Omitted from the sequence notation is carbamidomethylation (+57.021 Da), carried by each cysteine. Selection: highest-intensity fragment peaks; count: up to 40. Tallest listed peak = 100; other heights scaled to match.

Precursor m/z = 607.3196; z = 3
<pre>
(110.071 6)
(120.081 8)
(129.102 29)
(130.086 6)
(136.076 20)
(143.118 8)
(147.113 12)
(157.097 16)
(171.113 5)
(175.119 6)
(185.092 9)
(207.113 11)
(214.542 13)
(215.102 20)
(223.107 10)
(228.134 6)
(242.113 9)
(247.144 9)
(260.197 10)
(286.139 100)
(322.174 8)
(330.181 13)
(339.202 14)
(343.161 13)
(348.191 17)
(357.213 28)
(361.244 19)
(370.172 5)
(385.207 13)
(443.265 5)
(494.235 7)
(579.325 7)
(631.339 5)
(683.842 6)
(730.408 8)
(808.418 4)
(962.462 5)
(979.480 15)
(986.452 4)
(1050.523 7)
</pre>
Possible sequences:
1. SPGVIFKEEEATTVANK (probable)
Modified residues: none | Precursor mass error: +0.3 ppm | Explained intensity: 19% | Cleavages seen: 4 of 16 | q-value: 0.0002 | Measured neutral mass: 1818.937 Da | Stretches of unproven order: S1-P2, V4-I5, F6-N16
Assigned peaks:
  129.102 y1-H2O+
  157.097 a2+
  147.113 y1+
  185.092 b2+
  242.113 b3+
  120.081 F immonium
  683.842 y12++
  130.086 y1-NH3+

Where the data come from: The sample: organism: microbial mat metagenome (Epsilon- and Gammaproteobacteria); material: filamentous microbial biofilm; setting: shallow-water marine gas vent, about 3 m depth; extract: total protein, Laemmli buffer and urea, in-gel trypsin digest; method: label-free nanoLC-MS/MS, C18, Q Exactive HF, data-dependent acquisition. The peptides result from digestion with trypsin.